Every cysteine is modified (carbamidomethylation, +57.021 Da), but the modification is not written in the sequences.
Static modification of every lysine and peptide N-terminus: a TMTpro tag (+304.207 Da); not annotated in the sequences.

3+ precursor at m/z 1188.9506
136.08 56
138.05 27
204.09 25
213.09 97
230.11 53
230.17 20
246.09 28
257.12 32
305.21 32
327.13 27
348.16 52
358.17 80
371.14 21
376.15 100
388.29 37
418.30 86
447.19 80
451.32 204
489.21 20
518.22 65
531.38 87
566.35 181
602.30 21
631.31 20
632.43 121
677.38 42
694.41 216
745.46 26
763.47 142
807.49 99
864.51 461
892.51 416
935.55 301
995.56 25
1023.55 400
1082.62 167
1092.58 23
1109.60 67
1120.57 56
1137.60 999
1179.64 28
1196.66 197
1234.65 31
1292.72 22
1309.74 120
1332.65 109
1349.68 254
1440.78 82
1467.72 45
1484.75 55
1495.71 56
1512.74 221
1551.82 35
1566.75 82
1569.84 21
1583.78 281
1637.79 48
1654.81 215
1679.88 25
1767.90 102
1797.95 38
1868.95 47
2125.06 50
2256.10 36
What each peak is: 451.32 is y1 +K, 566.35 is y2 +D, 694.41 is y3 +Q, 807.49 is y4 +L, 864.51 is y5 +G, 935.55 is y6 +A, 1082.62 is y7 +F, 1196.66 is y8 +N, 1309.74 is y9 +L, 1440.78 is y10 +M, 1797.95 is y13 +TQQ, 418.30 is b1 +L, 531.38 is b2 +L, 632.43 is b3 +T, 763.47 is b4 +M, 892.51 is b5 +E, 1023.55 is b6 +M, 1137.60 is b7 +N, 1234.65 is b8 +P, 1349.68 is b9 +D, 1512.74 is b10 +Y, 1583.78 is b11 +A, 1654.81 is b12 +A, 1767.90 is b13 +I, 1868.95 is b14 +T, 2125.06 is b16 +QQ, 2256.10 is b17 +M, 677.38 is y3-17, 1179.64 is y8-17, 1292.72 is y9-17, 1551.82 is y11-17, 1679.88 is y12-17, 745.46 is b4-18, 1120.57 is b7-17, 1332.65 is b9-17, 1495.71 is b10-17, 1566.75 is b11-17, 1637.79 is b12-17, 995.56 is a6, 1109.60 is a7, 1484.75 is a10, 213.09 is internal PD, 230.11 is internal TQ, 246.09 is internal MN, 257.12 is internal QQ, 327.13 is internal NPD, 358.17 is internal TQQ, 376.15 is internal PDY, 447.19 is internal PDYA, 489.21 is internal TQQM, 518.22 is internal PDYAA, 631.31 is internal PDYAAI, 136.08 is immonium Y, 305.21 is whole tag
Candidates:
- LLTMEMNPDYAAITQQMLNFAGLQDK (prob. 99%)
Modifications: only the fixed ones; Elemental formula: C145[13C]14H256N34[15N]4O47S3; Calculated mass: 3563.8323 Da; Error: -0.7 ppm; Share of listed intensity explained: 96%; Cleavages seen: 24 of 25; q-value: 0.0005; Taxon: Rattus norvegicus; Stretches of unproven order: none

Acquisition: organism=Rattus norvegicus. Sample conditions: material: hippocampus; time: aged (70 weeks old at start); tmt mix: ethanol gavage and water gavage rats; fraction: 5. The proteins had been digested by trypsin. Measurements were performed with Q Exactive HF as the instrument.